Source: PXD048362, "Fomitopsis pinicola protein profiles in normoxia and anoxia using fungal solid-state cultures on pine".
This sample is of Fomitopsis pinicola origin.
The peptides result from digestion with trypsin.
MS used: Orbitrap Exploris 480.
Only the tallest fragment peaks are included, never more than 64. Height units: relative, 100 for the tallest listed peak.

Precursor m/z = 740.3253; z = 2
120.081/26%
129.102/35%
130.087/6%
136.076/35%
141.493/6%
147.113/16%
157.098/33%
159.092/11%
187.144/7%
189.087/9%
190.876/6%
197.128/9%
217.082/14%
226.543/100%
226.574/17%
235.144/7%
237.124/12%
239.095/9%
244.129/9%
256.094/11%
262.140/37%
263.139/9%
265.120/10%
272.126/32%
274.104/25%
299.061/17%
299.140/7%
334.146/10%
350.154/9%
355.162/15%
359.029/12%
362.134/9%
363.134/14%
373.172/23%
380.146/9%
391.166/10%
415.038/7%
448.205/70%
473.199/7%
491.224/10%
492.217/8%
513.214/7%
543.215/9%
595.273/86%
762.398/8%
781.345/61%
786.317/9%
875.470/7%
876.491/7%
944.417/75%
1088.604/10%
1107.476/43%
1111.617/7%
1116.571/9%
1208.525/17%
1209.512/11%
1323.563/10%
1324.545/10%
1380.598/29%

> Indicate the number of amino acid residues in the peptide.
The peptide is 12 residues long.

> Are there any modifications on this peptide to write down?
No, none.

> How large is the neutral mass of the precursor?
M = (m/z − 1.00728) × 2 = 1478.636 Da.

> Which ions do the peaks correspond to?
- y1+, 147.11
- y2+, 262.14
- y4+, 448.21
- y5+, 595.27
- y6+, 781.35
- y7+, 944.42
- y8+, 1107.48
- y9+, 1208.53
- y10+, 1323.56
- y11+, 1380.60
- b2+, 157.10
- b3+, 272.13
- b4+, 373.17
- y1-NH3+, 130.09
- b4-H2O+, 355.16
- a2+, 129.10
- a3+, 244.13
- internal DT-CO, 189.09
- internal DT, 217.08
- internal TY-CO, 237.12
- internal GDT-H2O, 256.09
- internal TY, 265.12
- internal GDT, 274.10
- internal YW, 350.15
- internal DTY-H2O, 362.13
- internal DTY, 380.15
- internal YYW, 513.21
- imm F, 120.08
- imm Y, 136.08
- imm W, 159.09

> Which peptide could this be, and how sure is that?
VGDTYYWFGEDK (confidence 99%)